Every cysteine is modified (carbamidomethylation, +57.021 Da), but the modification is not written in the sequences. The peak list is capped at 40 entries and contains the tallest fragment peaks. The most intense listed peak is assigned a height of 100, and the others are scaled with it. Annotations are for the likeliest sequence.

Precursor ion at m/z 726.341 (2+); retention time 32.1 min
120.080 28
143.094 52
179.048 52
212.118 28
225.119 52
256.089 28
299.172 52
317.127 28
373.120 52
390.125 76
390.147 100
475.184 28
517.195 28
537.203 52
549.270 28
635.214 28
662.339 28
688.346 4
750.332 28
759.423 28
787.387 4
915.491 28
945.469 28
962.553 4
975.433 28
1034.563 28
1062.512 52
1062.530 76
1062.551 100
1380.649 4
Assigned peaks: 179.05 [y1], 390.15 [y3], 537.20 [y4], 688.35 [b7], 787.39 [b8], 915.49 [b9], 1062.53 [b10], 373.12 [y3-NH3], 759.42 [a8], 317.13 [internal CGV], 120.08 [immonium F]
First choice: KIASACGVQFPNC, fairly high, 90%
Mods: only the fixed ones
Matched intensity: 39%
Bond coverage: 5 of 12
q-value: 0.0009

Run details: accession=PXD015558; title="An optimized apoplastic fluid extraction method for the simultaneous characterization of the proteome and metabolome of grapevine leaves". Origin (species): Vitis vinifera. Recorded for this sample: material: leaf apoplastic fluid; extract: apoplastic proteins, methanol/ammonium acetate precipitated, in-gel trypsin digest. The peptides come from proteins digested with trypsin. MS instrument: TripleTOF 6600.